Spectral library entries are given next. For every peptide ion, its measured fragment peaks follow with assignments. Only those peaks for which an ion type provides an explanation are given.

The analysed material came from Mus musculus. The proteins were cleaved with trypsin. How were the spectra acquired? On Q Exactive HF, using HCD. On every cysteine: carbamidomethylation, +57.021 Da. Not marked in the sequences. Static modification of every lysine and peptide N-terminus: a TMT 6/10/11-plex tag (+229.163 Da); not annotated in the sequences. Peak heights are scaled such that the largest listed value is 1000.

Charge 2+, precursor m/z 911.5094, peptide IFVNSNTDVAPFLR
1479.757:105 [y13]
1332.690:47 [y12]
1290.688:28 [b10]
1233.624:63 [y11]
1219.650:34 [b9]
1216.596:28 [y11-NH3]
1120.583:166 [b8]
1119.579:38 [y10]
1103.558:15 [b8-NH3]
904.510:15 [b6]
817.456:15 [y7]
790.466:35 [b5]
702.429:327 [y6]
603.361:89 [y5]
589.392:134 [b3]
586.335:47 [y5-NH3]
561.397:38 [a3]
532.324:115 [y4]
515.297:161 [y4-NH3]
490.322:314 [b2]
462.328:78 [a2]
418.245:36 [y3-NH3]
418.157:31 [internal SNTD]
358.213:58 [internal PFL]
343.254:315 [b1]
331.125:15 [internal NTD]
316.166:36 [internal APF]
315.259:302 [a1]
271.176:87 [y2-NH3]
245.128:147 [internal PF]
230.170:1000 [whole tag]
217.134:98 [internal PF-CO]
216.098:15 [internal NT]
202.082:30 [internal NS]
175.119:262 [y1]
158.093:41 [y1-NH3]
120.081:153 [immonium F]
Est. probability: 99%

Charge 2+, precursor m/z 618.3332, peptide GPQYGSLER
949.475:133 [y8]
932.505:67 [b7]
904.511:107 [a7]
852.421:40 [y7]
835.395:39 [y7-NH3]
819.421:354 [b6]
801.410:154 [b6-H2O]
791.426:257 [a6]
732.389:264 [b5]
724.363:120 [y6]
707.333:51 [y6-NH3]
675.367:125 [b4]
647.371:146 [a4]
561.300:108 [y5]
512.303:558 [b3]
504.278:36 [y4]
484.309:193 [a3]
446.204:43 [internal PQYG]
417.246:52 [y3]
400.219:49 [y3-NH3]
389.182:81 [internal PQY]
308.124:59 [internal YGS]
304.162:59 [y2]
290.114:60 [internal YGS-H2O]
287.192:312 [b1]
287.135:116 [y2-NH3]
259.197:177 [a1]
243.134:71 [internal LE]
230.170:768 [whole tag]
226.119:374 [internal PQ]
215.139:62 [internal LE-CO]
198.124:50 [internal PQ-CO]
175.119:1000 [y1]
158.093:205 [y1-NH3]
157.109:40 [y1-H2O]
136.076:288 [immonium Y]
Est. probability: 99%

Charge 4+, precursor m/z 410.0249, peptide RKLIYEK
781.466:65 [y4]
668.382:340 [y3]
617.407:54 [y6-H2O^2+]
505.319:582 [y2]
487.308:179 [y2-H2O]
476.839:129 [b4-NH3^2+]
428.810:63 [b3^2+]
420.297:506 [b3-NH3^2+]
376.276:794 [y1]
372.268:30 [b2^2+]
363.755:553 [b2-NH3^2+]
230.170:1000 [whole tag]
193.639:51 [b1^2+]
136.076:950 [immonium Y]
Est. probability: 99%

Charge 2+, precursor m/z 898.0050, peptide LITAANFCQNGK
1339.660:24 [y10]
1096.541:24 [y7]
982.496:51 [y6]
960.570:23 [b7]
835.431:99 [y5]
818.403:18 [y5-NH3]
813.505:98 [b6]
699.459:104 [b5]
675.398:66 [y4]
658.374:49 [y4-NH3]
628.423:115 [b4]
610.413:28 [b4-H2O]
557.387:133 [b3]
547.340:125 [y3]
539.376:30 [b3-H2O]
530.315:17 [y3-NH3]
456.338:239 [b2]
433.297:146 [y2]
428.344:66 [a2]
376.275:105 [y1]
343.254:450 [b1]
315.259:284 [a1]
230.170:1000 [whole tag]
120.081:20 [immonium F]
Est. probability: 99%